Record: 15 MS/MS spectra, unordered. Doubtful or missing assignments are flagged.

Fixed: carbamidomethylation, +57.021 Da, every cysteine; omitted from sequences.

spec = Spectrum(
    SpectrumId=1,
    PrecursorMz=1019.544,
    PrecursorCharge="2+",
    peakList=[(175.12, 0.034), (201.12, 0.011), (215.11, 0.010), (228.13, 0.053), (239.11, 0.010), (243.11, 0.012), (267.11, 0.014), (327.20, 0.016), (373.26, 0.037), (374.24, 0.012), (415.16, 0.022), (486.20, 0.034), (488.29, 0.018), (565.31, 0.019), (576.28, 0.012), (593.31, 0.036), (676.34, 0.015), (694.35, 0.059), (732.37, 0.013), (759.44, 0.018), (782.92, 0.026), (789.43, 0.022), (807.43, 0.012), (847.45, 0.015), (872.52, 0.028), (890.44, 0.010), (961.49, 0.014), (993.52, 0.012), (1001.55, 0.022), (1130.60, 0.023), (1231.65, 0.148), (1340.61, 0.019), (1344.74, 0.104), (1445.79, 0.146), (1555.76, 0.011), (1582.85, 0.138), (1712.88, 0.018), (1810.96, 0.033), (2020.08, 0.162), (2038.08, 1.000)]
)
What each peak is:
175.12 → y1
228.13 → b2
239.11 → internal HT
267.11 → internal EH
327.20 → b3
373.26 → y3
488.29 → y4
565.31 → a5
576.28 → b5-NH3
593.31 → b5
676.34 → b6-H2O
694.35 → b6
759.44 → y7
782.92 → y14-H2O++
789.43 → b7-H2O
807.43 → b7
847.45 → y15-H2O++
872.52 → y8
961.49 → y17-NH3++
1001.55 → y9
1130.60 → y10
1231.65 → y11
1344.74 → y12
1445.79 → y13
1582.85 → y14
1810.96 → y16
2038.08 → parent
Proposed sequence: VQVEHTITEEITGIDVVR 0.99
Mods: none
Monoisotopic mass: 2037.0742 Da
Matched intensity: 86%
Backbone bonds with an ion: 13 of 17

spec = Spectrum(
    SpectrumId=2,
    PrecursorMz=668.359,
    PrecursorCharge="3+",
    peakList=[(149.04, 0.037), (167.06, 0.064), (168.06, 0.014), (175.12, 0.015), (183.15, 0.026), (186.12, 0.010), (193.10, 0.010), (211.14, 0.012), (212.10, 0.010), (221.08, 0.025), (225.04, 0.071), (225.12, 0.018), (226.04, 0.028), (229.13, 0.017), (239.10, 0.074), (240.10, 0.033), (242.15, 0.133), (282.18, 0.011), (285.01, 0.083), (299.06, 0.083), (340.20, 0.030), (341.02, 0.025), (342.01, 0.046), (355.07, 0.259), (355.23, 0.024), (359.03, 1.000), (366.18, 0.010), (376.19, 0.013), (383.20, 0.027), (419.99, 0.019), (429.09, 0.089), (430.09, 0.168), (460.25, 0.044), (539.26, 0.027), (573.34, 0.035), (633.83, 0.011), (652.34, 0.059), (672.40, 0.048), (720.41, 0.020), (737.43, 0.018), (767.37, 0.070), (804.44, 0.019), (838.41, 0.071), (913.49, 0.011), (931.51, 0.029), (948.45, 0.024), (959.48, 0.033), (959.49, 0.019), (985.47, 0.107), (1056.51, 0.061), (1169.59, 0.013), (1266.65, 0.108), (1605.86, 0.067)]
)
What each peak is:
175.12 → y1
460.25 → y4
573.34 → y5
672.40 → y6
913.49 → y8-H2O
931.51 → y8
959.49 → b9
Proposed sequence: TDFKPVAEALQMVLPSTR 0.90
Mods: none
Monoisotopic mass: 2002.0557 Da
Matched intensity: 6%
Backbone bonds with an ion: 6 of 17

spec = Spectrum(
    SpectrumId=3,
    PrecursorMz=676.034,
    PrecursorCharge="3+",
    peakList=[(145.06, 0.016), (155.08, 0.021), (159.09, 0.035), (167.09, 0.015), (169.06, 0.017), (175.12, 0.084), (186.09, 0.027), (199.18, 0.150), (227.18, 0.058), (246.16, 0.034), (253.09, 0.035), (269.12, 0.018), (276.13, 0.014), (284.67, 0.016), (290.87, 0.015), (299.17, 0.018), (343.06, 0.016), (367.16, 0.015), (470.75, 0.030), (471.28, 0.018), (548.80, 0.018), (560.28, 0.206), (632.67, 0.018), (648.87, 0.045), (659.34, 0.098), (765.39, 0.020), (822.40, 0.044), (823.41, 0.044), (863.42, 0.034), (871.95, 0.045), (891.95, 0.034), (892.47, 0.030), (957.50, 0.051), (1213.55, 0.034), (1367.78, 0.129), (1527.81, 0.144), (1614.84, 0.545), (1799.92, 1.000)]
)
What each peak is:
175.12 → y1
186.09 → internal GQ
199.18 → a2
227.18 → b2
299.17 → internal LGQ
471.28 → y8++
648.87 → y11++
871.95 → y15++
891.95 → y16-NH3++
1367.78 → y12
1527.81 → y13
1614.84 → y14
1799.92 → y16
Proposed sequence: LLGQSCAQQVAIRPESLR 0.90
Mods: only the fixed ones
Monoisotopic mass: 2025.0789 Da
Matched intensity: 72%
Backbone bonds with an ion: 8 of 17
Organism: Pseudomonas aeruginosa

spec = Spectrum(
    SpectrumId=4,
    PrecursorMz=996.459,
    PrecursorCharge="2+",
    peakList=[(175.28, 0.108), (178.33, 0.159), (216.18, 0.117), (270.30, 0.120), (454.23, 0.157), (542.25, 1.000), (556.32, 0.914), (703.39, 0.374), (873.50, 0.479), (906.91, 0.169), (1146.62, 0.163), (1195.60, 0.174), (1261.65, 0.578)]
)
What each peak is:
703.39 → y6
873.50 → y8
1146.62 → y10
1261.65 → y11
Proposed sequence: SEENDGVDCIGLFPGQVR 0.90
Mods: only the fixed ones
Monoisotopic mass: 1990.9055 Da
Matched intensity: 35%
Backbone bonds with an ion: 4 of 17
Organism: Pseudomonas aeruginosa

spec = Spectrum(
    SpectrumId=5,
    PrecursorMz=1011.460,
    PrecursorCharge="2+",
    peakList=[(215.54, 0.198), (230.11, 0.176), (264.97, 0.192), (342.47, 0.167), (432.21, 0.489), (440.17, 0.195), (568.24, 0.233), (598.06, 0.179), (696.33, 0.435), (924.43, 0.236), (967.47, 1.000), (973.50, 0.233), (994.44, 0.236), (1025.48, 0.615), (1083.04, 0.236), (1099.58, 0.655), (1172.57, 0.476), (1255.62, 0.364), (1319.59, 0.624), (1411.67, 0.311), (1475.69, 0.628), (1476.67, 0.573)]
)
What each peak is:
230.11 → internal GTA
696.33 → y6
924.43 → y8
1025.48 → y9
1172.57 → y10
1319.59 → y11
1411.67 → y13-CH4SO
1475.69 → y13
1476.67 → y13 isotope
Proposed sequence: SETGTAGVM(ox)FTLDTESGFR 0.90
Mods: oxidation on M9
Monoisotopic mass: 2020.9048 Da
Matched intensity: 48%
Backbone bonds with an ion: 6 of 18
Organism: Pseudomonas aeruginosa

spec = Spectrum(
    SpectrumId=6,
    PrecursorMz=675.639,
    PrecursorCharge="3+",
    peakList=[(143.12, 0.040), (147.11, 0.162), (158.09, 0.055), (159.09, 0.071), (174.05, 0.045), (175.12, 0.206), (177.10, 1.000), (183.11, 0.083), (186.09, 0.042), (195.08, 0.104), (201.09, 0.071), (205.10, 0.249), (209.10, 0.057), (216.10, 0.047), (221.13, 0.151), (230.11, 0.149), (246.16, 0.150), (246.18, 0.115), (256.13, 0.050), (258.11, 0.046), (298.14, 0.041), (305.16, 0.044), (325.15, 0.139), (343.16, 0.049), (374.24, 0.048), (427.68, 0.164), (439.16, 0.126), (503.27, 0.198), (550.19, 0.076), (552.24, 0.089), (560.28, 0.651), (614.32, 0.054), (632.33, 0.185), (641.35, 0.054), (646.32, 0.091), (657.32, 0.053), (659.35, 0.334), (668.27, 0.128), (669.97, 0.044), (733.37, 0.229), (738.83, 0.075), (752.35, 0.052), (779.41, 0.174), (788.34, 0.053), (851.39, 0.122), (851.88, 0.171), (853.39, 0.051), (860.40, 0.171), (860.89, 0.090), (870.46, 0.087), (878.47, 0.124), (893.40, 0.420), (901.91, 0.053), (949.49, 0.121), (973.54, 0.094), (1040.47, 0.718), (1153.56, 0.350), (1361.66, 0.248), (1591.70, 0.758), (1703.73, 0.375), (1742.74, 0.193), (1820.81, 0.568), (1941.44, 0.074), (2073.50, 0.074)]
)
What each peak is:
147.11 → y1
177.10 → a2
205.10 → b2
209.10 → internal AH
230.11 → internal TQ
246.18 → y2
258.11 → internal EQ
374.24 → y3
427.68 → b8-H2O++
439.16 → internal DDAH
614.32 → y5-H2O
632.33 → y5
669.97 → parent-NH3+++
733.37 → y6
738.83 → y12++
851.39 → y14-H2O++
851.88 → y14-NH3++
893.40 → y7
901.91 → y15-H2O++
1040.47 → y8
1153.56 → y9
1361.66 → y11
1591.70 → y13
1820.81 → y15
Proposed sequence: GFTQDDAHIFCTEEQVK 0.99
Mods: only the fixed ones
Monoisotopic mass: 2023.8946 Da
Matched intensity: 56%
Backbone bonds with an ion: 12 of 16
Organism: Pseudomonas aeruginosa

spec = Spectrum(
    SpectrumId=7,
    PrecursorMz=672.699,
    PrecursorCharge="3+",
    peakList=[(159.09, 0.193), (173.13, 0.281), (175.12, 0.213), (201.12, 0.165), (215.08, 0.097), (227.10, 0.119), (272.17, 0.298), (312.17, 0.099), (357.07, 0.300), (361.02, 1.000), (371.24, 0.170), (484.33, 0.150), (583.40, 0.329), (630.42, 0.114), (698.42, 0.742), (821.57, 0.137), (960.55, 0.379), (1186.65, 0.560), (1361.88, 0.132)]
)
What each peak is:
173.13 → internal IS-CO
175.12 → y1
201.12 → internal IS
227.10 → internal PE
272.17 → y2
371.24 → y3
484.33 → y4
583.40 → y5
698.42 → y6
960.55 → y8
1186.65 → y10
Proposed sequence: AAVGALISM(ox)PEYVDVIVPR 0.90
Mods: oxidation on M9
Monoisotopic mass: 2015.0761 Da
Matched intensity: 62%
Backbone bonds with an ion: 8 of 18
Organism: Pseudomonas aeruginosa

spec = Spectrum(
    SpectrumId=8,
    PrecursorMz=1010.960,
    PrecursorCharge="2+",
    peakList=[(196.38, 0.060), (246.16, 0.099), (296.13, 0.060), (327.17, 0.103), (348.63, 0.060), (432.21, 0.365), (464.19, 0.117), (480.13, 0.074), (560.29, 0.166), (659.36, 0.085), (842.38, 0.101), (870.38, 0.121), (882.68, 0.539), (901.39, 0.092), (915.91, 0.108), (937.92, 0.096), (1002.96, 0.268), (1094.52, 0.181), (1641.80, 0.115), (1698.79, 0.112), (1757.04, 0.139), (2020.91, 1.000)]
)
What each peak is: none
Proposed sequence: unknown

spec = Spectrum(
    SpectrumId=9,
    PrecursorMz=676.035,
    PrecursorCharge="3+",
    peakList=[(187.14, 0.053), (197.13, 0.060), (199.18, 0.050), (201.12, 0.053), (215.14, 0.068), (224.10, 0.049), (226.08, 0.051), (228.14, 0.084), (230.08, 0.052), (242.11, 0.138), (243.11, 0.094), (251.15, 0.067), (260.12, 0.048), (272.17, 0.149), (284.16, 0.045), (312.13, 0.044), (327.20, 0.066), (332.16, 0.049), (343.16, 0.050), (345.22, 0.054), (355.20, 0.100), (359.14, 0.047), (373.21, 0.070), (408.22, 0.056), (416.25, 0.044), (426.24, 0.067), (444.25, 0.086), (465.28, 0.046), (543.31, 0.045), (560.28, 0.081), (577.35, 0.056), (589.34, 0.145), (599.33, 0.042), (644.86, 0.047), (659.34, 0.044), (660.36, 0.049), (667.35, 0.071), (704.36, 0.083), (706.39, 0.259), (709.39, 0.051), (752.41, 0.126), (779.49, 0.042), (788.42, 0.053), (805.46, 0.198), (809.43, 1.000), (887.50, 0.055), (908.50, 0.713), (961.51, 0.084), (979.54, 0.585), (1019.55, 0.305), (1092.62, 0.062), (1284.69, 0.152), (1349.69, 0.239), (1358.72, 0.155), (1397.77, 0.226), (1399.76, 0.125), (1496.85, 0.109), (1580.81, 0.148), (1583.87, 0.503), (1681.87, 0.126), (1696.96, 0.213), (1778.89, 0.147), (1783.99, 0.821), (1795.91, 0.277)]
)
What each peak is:
226.08 → b2-NH3
243.11 → b2
312.13 → b3-H2O
599.33 → y10++
1284.69 → y11
1397.77 → y12
1496.85 → y13
1583.87 → y14
1696.96 → y15
1783.99 → y16
Proposed sequence: NQSLSVLSGVLPEEELRR 0.85; something unlisted 0.15
Mods: none
Monoisotopic mass: 2025.0855 Da
Matched intensity: 24%
Backbone bonds with an ion: 7 of 17
Organism: Pseudomonas aeruginosa

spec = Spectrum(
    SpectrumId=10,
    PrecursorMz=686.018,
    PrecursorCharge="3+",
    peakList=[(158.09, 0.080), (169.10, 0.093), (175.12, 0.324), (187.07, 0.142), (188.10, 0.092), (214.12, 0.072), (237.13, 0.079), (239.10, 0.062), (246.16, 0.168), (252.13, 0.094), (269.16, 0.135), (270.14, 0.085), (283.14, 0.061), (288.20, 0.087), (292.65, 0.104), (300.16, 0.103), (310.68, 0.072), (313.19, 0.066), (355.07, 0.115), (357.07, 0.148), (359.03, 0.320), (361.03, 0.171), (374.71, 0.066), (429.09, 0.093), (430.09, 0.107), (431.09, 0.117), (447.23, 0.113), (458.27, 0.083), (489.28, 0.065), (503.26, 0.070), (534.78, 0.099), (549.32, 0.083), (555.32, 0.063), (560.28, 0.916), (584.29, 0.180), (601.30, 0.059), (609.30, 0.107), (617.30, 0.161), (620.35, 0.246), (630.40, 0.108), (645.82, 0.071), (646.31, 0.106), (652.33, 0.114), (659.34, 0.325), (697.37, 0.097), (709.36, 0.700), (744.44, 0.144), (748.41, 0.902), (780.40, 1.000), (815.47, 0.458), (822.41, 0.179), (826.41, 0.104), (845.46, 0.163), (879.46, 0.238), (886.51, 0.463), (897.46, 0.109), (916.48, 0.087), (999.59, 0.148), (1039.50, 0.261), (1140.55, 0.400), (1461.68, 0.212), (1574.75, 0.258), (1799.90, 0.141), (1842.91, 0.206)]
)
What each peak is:
158.09 → y1-NH3
169.10 → internal PA
175.12 → y1
237.13 → b2
252.13 → internal PAT-H2O
270.14 → internal PAT
288.20 → y2
310.68 → b6++
313.19 → internal AQL
374.71 → b7++
489.28 → y4
549.32 → b5
620.35 → b6
645.82 → y12-H2O++
646.31 → y12-NH3++
652.33 → y5
709.36 → y6
748.41 → b7
780.40 → y7
845.46 → b8
879.46 → y8
1039.50 → y9
1140.55 → y10
Proposed sequence: VHAQLAQPATCVAGYNSLR 0.99
Mods: only the fixed ones
Monoisotopic mass: 2055.0320 Da
Matched intensity: 44%
Backbone bonds with an ion: 14 of 18

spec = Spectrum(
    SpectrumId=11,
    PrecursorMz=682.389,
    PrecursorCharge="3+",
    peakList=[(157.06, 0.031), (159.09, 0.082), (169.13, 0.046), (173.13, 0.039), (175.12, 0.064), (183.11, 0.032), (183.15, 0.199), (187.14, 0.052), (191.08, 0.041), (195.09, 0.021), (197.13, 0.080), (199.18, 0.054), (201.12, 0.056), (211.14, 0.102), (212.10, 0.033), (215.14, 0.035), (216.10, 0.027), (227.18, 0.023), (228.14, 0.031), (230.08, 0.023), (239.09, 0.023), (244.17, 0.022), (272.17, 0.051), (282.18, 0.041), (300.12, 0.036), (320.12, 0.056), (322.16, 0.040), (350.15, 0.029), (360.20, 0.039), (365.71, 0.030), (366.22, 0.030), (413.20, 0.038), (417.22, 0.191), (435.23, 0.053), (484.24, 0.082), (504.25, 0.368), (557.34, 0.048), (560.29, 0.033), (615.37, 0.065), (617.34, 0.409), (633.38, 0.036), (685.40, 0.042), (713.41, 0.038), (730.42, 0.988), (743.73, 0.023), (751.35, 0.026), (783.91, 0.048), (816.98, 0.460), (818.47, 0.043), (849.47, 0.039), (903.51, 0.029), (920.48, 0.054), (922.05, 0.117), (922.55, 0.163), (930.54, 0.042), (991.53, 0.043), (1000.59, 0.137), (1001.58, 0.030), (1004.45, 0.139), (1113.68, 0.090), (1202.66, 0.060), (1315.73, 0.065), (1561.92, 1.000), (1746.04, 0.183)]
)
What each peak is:
173.13 → internal LS-CO
175.12 → y1
183.11 → internal LS-H2O
183.15 → internal PL-CO
187.14 → internal LT-CO
197.13 → internal LT-H2O
199.18 → internal LI-CO
201.12 → internal LS
211.14 → internal PL
215.14 → internal LT
227.18 → internal LI
282.18 → internal PLA
300.12 → b3
360.20 → y4
365.71 → y8++
413.20 → b4
417.22 → y5
484.24 → b5
504.25 → y6
617.34 → y7
730.42 → y8
816.98 → y17++
922.05 → y19++
922.55 → y19++ isotope
1001.58 → y11
1202.66 → b12
1315.73 → b13
1561.92 → y16
1746.04 → y18
Proposed sequence: SDPLAPRPPLTGLILSGGGAR 0.99
Mods: none
Monoisotopic mass: 2044.1429 Da
Matched intensity: 76%
Backbone bonds with an ion: 12 of 20

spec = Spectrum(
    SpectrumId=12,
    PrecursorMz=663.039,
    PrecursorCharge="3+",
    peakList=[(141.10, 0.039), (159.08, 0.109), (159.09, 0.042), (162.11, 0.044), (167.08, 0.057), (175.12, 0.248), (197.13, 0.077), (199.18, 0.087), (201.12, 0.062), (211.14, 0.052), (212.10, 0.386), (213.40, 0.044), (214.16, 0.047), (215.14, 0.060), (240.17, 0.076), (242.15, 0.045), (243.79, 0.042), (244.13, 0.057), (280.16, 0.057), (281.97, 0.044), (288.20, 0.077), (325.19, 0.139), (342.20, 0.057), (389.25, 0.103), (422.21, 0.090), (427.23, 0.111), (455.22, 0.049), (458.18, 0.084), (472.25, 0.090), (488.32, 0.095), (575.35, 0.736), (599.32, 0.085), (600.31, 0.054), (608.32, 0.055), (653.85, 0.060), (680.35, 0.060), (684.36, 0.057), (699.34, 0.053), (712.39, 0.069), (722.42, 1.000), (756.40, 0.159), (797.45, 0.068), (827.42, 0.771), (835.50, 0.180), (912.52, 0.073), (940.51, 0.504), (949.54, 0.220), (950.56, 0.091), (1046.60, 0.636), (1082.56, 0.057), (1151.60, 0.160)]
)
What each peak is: none
Proposed sequence: unassigned

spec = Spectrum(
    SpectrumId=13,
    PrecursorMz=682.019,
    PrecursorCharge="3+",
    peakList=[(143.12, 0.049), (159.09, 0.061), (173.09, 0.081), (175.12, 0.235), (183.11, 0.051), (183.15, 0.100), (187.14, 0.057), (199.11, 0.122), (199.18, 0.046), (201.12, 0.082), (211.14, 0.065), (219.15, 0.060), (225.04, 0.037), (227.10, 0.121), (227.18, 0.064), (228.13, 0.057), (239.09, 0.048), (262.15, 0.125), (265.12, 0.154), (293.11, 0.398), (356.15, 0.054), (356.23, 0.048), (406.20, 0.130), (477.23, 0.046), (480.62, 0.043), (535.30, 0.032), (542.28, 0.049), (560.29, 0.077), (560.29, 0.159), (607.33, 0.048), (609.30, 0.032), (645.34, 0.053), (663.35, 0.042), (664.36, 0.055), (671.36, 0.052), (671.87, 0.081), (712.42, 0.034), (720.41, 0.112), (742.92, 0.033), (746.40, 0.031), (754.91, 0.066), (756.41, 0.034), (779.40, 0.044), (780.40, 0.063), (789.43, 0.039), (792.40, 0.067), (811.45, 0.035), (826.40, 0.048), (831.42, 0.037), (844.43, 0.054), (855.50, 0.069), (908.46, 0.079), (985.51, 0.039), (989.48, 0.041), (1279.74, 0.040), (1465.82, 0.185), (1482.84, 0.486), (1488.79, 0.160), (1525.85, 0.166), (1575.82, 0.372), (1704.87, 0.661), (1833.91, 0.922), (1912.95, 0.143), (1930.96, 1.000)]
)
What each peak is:
175.12 → y1
183.15 → a2
199.11 → internal PE-CO
199.18 → internal LL-CO
211.14 → b2
227.10 → internal PE
227.18 → internal LL
228.13 → internal QV
356.15 → internal PEE
542.28 → y5-H2O
560.29 → y5
607.33 → y12++
671.36 → y13++
671.87 → y13++ isotope
844.43 → y16-NH3++
908.46 → y17-H2O++
1488.79 → y14
1575.82 → y15
1704.87 → y16
1833.91 → y17
1912.95 → y18-H2O
1930.96 → y18
Proposed sequence: LPEESFQVLLAAADGDGRR 0.75; something unlisted 0.25

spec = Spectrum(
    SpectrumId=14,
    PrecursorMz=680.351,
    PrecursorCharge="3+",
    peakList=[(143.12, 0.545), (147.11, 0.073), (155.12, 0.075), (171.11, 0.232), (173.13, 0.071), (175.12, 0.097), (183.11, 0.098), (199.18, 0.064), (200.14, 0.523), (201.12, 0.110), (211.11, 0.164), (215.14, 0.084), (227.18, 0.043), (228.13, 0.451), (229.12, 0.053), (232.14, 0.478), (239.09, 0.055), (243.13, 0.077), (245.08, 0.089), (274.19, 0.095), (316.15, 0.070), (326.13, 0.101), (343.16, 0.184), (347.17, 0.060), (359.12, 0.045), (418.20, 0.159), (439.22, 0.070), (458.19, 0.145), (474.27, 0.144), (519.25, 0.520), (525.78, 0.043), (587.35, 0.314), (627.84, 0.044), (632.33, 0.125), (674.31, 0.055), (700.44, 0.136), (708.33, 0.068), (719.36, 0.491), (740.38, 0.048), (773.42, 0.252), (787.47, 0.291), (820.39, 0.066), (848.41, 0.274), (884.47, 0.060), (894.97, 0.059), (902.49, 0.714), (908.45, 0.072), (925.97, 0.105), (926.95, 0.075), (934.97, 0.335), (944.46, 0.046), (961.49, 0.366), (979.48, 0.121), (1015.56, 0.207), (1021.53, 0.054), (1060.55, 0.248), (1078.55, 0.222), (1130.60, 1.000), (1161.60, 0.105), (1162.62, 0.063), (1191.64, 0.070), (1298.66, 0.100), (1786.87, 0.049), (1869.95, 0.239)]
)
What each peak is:
143.12 → a2
171.11 → b2
173.13 → internal TV-CO
175.12 → y1
183.11 → internal TV-H2O
201.12 → internal TV
215.14 → internal LT
232.14 → y2
243.13 → internal IE
245.08 → internal DE
343.16 → internal ENV
347.17 → y3
359.12 → internal DEN
418.20 → y4
458.19 → internal VDEN
519.25 → y5
632.33 → y6
719.36 → y7
848.41 → y8
925.97 → y17-H2O++
934.97 → y17++
944.46 → y9-NH3
961.49 → y9
979.48 → b9
1060.55 → y10
1078.55 → b10
1161.60 → y11
1162.62 → y11 isotope
1191.64 → b11
1298.66 → y12
Proposed sequence: AVDENVLHTVIESLTADGR 0.99
Mods: none
Monoisotopic mass: 2038.0331 Da
Matched intensity: 49%
Backbone bonds with an ion: 13 of 18

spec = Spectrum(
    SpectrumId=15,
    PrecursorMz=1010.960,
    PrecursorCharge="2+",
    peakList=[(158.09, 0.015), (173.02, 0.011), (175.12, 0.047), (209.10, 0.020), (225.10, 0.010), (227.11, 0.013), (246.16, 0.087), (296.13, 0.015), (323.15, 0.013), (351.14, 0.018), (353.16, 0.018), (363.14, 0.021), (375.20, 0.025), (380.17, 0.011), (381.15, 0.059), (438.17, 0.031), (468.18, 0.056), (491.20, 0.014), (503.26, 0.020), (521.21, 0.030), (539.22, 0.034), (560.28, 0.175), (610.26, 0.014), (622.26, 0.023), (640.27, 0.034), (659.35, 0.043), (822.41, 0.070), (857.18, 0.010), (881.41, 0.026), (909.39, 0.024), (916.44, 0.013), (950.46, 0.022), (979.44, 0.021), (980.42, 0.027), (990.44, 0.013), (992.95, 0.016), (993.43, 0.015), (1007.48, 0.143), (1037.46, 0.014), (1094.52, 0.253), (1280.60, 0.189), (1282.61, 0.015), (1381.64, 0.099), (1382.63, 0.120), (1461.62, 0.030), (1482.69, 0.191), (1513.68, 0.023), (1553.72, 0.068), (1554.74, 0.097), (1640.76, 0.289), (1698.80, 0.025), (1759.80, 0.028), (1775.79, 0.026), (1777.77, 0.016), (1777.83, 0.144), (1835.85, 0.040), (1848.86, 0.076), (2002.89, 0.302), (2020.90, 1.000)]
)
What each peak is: none
Proposed sequence: unassigned

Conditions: The sample under study is from Pseudomonas aeruginosa BWHPSA046. For digestion, trypsin was used. Tandem mass spectra were obtained on Q Exactive Plus. Multiply charged fragments may be listed at their singly charged m/z, since the data were charge-deconvoluted.